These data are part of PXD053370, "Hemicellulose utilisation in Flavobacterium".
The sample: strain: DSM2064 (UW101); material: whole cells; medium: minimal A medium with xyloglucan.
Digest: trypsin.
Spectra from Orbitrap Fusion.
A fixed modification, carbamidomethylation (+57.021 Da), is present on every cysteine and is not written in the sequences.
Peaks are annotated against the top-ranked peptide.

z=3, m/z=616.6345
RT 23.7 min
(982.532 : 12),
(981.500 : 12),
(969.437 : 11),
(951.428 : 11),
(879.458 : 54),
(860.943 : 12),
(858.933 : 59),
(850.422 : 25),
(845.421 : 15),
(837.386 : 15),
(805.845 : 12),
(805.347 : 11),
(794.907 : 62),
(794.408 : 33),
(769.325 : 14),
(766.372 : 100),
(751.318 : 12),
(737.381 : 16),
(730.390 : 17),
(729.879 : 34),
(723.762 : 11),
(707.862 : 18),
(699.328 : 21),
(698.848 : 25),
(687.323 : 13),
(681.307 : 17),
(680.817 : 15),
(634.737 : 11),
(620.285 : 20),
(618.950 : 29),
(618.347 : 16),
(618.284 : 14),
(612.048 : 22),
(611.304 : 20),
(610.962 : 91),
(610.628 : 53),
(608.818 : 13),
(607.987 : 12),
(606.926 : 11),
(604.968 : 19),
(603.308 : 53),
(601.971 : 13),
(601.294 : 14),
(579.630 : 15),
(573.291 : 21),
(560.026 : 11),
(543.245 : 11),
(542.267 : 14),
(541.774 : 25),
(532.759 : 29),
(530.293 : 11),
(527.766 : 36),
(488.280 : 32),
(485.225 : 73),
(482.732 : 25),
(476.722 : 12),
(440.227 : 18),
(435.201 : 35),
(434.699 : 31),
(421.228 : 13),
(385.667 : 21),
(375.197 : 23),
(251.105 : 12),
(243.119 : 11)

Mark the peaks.
375.20: y3 +AER; 488.28: y4 +I; 603.31: y5 +D; 766.37: y6 +Y; 879.46: y7 +I; 440.23: y7 2+; 608.82: y10 2+ +HVT; 729.88: y12 2+ +NK; 794.41: y13 2+ +E; 858.93: y14 2+ +E; 769.33: b6; 434.70: b7 2+ +V; 969.44: b8 +T; 485.23: b8 2+; 541.77: b9 2+ +I; 680.82: b11 2+ +YD; 837.39: b14 2+ +IAE; 850.42: y14-NH3 2+; 751.32: b6-H2O; 951.43: b8-H2O; 476.72: b8-NH3 2+; 532.76: b9-H2O 2+; 610.63: prec-H2O 3+; 610.96: prec-NH3 3+; 794.91: y13 2+ iso1

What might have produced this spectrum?
  MEENKHVTIYDIAER [confident, 99%]

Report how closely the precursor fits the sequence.
-3.6 ppm, based on a calculated m/z of 616.6367.

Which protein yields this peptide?
Alanine racemase (NU08_4279, A0A444VSR9, Flavobacterium anhuiense), residues 1 to 15 (shared; other genes: 1).